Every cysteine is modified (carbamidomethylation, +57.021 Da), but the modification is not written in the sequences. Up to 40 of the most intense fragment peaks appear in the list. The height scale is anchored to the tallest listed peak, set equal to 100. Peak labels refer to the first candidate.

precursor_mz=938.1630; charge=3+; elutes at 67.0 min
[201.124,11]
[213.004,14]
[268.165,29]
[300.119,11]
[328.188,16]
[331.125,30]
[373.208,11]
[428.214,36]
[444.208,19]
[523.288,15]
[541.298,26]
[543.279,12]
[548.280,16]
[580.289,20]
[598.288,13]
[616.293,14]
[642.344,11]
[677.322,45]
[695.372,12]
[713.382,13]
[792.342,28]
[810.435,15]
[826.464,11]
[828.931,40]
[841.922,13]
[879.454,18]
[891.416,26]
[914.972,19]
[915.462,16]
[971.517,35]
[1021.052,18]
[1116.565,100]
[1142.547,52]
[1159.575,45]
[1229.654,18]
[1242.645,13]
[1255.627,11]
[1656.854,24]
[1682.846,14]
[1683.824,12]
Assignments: no ion series assigned
ID: unidentified

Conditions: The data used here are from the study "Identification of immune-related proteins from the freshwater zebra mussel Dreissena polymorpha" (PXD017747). The sample derives from Dreissena polymorpha. The protease here was trypsin. Recorded on Q Exactive HF.